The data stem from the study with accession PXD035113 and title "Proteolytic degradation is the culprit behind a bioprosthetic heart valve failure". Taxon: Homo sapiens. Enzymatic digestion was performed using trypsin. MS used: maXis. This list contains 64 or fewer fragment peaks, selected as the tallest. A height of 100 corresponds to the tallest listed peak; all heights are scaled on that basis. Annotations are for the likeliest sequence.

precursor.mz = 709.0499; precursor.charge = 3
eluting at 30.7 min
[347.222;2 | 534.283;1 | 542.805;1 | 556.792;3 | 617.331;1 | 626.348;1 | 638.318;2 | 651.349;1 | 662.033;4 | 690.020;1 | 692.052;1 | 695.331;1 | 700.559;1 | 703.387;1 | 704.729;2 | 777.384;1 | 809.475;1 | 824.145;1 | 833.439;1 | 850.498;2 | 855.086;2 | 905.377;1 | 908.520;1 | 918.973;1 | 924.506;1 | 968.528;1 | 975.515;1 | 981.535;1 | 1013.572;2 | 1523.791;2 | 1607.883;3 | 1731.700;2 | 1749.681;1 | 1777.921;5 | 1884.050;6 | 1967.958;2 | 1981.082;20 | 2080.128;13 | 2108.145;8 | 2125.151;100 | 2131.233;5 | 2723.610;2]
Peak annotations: 347.222 = y3 +LSK, 850.498 = y7, 1013.572 = y8 +Y, 626.348 = y10^2 +TH, 1607.883 = y13 +DKI, 1884.050 = y15 +YI, 1981.082 = y16 +P, 975.515 = b8, 556.792 = b9^2 +H, 638.318 = b10^2 +Y, 695.331 = b11^2 +N, 617.331 = y10-H2O^2, 703.387 = parent-NH3^3
Best candidate: [+57.0215]-SPYIDKITHYNYLILSK (moderate)